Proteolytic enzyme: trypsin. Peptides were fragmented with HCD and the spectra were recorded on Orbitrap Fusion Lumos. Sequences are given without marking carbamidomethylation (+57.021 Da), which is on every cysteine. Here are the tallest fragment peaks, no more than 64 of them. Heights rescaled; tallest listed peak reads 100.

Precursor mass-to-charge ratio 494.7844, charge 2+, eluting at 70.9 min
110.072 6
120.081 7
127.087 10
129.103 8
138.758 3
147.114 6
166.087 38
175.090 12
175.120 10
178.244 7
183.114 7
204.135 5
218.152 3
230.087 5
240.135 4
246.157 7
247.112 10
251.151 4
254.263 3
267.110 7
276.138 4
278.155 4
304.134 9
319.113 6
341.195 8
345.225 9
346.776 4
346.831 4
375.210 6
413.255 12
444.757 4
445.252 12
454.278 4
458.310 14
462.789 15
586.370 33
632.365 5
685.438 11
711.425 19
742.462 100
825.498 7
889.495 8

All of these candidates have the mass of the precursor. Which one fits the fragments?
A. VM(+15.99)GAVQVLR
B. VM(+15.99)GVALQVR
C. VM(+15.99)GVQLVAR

The answer is C. The b and y ions that match come to 7 for A, 8 for B and 11 for C.

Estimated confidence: almost certain
Fragment annotation:
175.120,y1
183.114,b2-CH4SO
240.135,b3-CH4SO
246.157,y2
247.112,b2
276.138,a3
304.134,b3
345.225,y3
413.255,y8-CH4SO 2+
445.252,y8 2+
458.310,y4
462.789,precursor-CH4SO 2+
586.370,y5
685.438,y6
742.462,y7
825.498,y8-CH4SO
889.495,y8